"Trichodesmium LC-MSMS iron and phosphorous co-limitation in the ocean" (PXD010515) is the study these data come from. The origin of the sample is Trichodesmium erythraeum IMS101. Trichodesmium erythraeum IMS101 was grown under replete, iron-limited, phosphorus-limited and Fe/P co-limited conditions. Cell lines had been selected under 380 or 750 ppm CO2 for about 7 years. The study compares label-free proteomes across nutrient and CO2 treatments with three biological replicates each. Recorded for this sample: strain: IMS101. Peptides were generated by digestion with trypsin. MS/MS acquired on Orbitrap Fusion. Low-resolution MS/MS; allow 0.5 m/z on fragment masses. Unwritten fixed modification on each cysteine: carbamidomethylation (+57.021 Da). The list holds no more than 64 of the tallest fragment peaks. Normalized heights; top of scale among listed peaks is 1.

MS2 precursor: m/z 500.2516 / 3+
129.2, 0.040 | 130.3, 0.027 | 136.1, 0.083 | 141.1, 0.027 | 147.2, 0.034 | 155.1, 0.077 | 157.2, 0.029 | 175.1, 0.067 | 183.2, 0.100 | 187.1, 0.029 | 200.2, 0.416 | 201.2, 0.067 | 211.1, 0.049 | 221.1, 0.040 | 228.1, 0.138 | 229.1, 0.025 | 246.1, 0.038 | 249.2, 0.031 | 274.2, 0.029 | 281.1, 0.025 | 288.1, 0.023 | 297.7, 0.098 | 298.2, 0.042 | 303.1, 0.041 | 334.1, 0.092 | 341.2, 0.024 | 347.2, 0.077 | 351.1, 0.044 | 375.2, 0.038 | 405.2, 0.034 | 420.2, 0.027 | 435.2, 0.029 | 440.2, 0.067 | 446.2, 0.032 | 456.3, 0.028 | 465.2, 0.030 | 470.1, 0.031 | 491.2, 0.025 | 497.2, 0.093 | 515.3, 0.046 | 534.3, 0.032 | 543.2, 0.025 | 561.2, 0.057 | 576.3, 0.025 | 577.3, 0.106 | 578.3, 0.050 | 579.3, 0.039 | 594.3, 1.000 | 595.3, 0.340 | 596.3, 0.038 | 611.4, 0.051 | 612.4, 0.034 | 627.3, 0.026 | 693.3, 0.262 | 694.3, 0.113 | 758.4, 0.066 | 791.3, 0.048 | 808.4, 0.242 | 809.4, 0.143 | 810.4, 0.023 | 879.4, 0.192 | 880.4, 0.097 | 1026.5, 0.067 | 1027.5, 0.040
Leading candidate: NLSGTFADVPGHQR
Conf.: almost certain
Molecular formula: C64H99N21O21
Precursor error: +0.4 ppm
Explained intensity: 68%
Cleavages seen: 9 of 13
Protein: Multicopper oxidase, type 2 (Tery_5023, Q10UY9)
Residues: 1107-1120
Precursor neutral mass: 1497.733 Da
Order not shown by the fragments: N1-L2, S3-T5, G11-H12
Annotation:
175.1 y_1
200.2 a_2
211.1 b_2-NH3
228.1 b_2
249.2 y_4++
297.7 y_5++
303.1 y_2
347.2 y_6++
497.2 y_4
576.3 y_5-H2O
577.3 y_5-NH3
578.3 y_5-NH3 13C
594.3 y_5
595.3 y_5 13C
693.3 y_6
694.3 y_6 13C
808.4 y_7
809.4 y_7 13C
879.4 y_8
880.4 y_8 13C
1026.5 y_9
1027.5 y_9 13C